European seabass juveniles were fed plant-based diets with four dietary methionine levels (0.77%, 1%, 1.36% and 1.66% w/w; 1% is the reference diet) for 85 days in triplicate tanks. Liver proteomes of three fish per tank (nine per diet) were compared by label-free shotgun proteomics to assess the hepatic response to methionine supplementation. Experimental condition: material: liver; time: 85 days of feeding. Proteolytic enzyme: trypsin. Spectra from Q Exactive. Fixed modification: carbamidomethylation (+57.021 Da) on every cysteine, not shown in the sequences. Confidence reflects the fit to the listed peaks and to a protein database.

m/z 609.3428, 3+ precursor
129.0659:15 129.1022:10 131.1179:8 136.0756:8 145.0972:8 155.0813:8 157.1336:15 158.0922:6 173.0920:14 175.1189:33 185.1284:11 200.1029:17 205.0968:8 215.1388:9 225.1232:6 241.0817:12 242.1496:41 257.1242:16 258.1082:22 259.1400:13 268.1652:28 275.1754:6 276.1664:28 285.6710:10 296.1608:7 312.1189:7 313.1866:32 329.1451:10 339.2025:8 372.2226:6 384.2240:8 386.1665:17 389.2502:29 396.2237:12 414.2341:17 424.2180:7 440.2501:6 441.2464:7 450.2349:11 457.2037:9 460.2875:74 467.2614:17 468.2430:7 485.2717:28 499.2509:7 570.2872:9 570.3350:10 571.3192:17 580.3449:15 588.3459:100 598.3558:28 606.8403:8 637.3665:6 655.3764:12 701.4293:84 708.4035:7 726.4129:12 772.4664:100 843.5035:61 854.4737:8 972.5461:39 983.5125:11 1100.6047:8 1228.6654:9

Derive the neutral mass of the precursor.
That works out to 1825.007 Da: (m/z − 1.00728) × 3.

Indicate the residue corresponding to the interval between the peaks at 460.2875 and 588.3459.
A residue mass of 128.0586, that of glutamine (Q), matches the observed gap of 128.0584.

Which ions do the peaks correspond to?
175.1189 -> y1, 276.1664 -> y2, 389.2502 -> y3, 460.2875 -> y4, 588.3459 -> y5, 701.4293 -> y6, 772.4664 -> y7, 843.5035 -> y8, 972.5461 -> y9, 1100.6047 -> y10, 1228.6654 -> y12, 173.0920 -> b2, 414.2341 -> b4, 485.2717 -> b5, 598.3558 -> b6, 655.3764 -> b7, 726.4129 -> b8, 854.4737 -> b9, 983.5125 -> b10, 158.0922 -> y1-NH3, 259.1400 -> y2-NH3, 372.2226 -> y3-NH3, 570.3350 -> y5-H2O, 571.3192 -> y5-NH3, 285.6710 -> y5-H2O^2, 155.0813 -> b2-H2O, 268.1652 -> b3-H2O, 396.2237 -> b4-H2O, 467.2614 -> b5-H2O, 468.2430 -> b5-NH3, 580.3449 -> b6-H2O, 637.3665 -> b7-H2O, 708.4035 -> b8-H2O, 145.0972 -> a2, 129.0659 -> GA internal, 157.1336 -> AI-CO internal, 185.1284 -> AI internal, 200.1029 -> QA internal, 215.1388 -> TL internal, 242.1496 -> LQ internal, 257.1242 -> GAQ internal, 258.1082 -> QE internal, 313.1866 -> LQA internal, 329.1451 -> AQE internal, 384.2240 -> AALQ internal, 386.1665 -> GAQE internal

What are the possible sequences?
ATLQAIGAQEAALQAITR, 99%

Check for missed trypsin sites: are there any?
No missed cleavages.

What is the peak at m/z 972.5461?
The peak at m/z 972.5461 is y9: the last 9 residues (EAALQAITR), charge 1+.